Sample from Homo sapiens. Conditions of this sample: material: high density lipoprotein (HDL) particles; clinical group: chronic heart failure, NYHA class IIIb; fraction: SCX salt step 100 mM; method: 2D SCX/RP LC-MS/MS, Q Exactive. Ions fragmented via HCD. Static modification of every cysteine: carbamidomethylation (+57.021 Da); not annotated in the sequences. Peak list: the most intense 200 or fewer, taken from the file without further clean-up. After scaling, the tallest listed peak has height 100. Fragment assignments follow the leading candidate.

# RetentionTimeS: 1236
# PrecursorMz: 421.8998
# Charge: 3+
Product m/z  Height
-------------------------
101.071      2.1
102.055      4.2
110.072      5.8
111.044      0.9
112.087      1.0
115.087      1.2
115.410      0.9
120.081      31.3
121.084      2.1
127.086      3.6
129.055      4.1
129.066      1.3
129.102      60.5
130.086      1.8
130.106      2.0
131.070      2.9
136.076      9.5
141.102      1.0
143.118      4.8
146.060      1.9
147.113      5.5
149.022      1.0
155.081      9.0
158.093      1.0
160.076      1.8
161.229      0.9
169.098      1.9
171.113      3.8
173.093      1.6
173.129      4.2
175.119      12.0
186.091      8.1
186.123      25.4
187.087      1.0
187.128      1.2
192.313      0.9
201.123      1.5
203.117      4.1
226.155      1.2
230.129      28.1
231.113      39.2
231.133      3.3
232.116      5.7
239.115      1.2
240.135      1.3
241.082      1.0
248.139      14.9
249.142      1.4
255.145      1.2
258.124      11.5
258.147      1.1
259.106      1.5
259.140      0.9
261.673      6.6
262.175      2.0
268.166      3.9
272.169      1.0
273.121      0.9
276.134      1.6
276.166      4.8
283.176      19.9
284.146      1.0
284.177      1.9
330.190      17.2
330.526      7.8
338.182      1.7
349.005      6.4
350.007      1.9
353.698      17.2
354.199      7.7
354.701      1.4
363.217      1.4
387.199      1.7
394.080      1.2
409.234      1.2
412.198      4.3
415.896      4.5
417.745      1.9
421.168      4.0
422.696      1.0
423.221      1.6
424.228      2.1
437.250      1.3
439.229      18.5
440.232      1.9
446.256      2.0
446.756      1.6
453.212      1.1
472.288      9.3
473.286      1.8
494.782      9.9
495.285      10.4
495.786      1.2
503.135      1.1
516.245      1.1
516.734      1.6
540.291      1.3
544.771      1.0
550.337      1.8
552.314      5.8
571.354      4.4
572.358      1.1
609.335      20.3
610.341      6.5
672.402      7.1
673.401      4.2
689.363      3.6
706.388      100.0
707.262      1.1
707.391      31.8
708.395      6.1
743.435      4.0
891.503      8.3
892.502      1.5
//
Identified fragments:
* 175.119 = y1+ +R
* 276.166 = y2+ +T
* 439.229 = y3+ +Y
* 552.314 = y4+ +I
* 609.335 = y5+ +G
* 706.388 = y6+ +P
* 353.698 = y6++
* 417.745 = y7++ +K
* 891.503 = y8+ +G
* 446.256 = y8++
* 494.782 = y9++ +P
* 330.190 = y9+++
* 276.134 = b2+ +QF
* 158.093 = y1-NH3+
* 259.140 = y2-NH3+
* 689.363 = y6-NH3+
* 409.234 = y7-NH3++
* 437.250 = y8-H2O++
* 258.124 = b2-H2O+
* 259.106 = b2-NH3+
* 412.198 = b4-H2O+
* 540.291 = b5-H2O+
* 101.071 = a1+
* 248.139 = a2+
* 415.896 = p-H2O+++
* 127.086 = int(PG-CO)
* 143.118 = int(GI-CO)
* 155.081 = int(PG)
* 171.113 = int(GI)
* 186.123 = int(GK)
* 226.155 = int(KP)
* 268.166 = int(PGI)
* 283.176 = int(PGK)
* 550.337 = int(PGKPGI)
* 112.087 = imm R-NH3
* 120.081 = imm F
* 136.076 = imm Y
* 121.084 = imm F iso1
* 187.128 = int(GK) iso1
* 249.142 = a2+ iso1
* 284.177 = int(PGK) iso1
* 330.526 = y9+++ iso1
* 354.199 = y6++ iso1
* 354.701 = y6++ iso2
* 440.232 = y3+ iso1
* 446.756 = y8++ iso1
* 495.285 = y9++ iso1
* 495.786 = y9++ iso2
* 610.341 = y5+ iso1
* 707.391 = y6+ iso1
* 708.395 = y6+ iso2
* 892.502 = y8+ iso1
Match: QFPGKPGIYTR (0.99)
Modifications: none | Error: +0.3 ppm | Matched intensity: 63% | Bonds covered: 9 of 10